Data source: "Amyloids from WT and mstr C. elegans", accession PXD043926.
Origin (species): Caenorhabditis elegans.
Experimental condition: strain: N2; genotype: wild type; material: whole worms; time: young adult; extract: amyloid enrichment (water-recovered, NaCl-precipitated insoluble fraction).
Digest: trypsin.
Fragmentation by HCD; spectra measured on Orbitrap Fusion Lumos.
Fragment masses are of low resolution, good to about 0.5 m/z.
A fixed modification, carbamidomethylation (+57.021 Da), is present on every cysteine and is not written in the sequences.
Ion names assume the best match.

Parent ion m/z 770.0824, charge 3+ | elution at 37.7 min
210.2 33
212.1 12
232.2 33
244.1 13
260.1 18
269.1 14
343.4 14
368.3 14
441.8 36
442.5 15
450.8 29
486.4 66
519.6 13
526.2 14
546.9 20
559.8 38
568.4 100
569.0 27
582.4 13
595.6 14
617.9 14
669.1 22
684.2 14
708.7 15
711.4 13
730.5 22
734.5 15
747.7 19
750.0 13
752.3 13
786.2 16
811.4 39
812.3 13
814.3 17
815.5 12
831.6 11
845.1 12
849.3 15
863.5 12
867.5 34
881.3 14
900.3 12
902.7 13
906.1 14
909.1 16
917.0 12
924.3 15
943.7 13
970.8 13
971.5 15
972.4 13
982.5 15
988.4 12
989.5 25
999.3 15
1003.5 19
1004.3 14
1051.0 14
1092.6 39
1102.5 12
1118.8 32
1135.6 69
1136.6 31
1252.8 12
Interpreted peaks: 244.1 is y2; 711.4 is y7; 867.5 is y9; 1135.6 is y11; 568.4 is y11(2+); 260.1 is b2; 989.5 is b11; 1102.5 is b12; 845.1 is y18-H2O(2+); 900.3 is b10-H2O; 232.2 is a2; 730.5 is b8 or y15-H2O(2+); 1136.6 is y11 13C
Assignment: CVGGEVGATSALAPK(+43.01)VGPLGLSPK (tentative, 40%)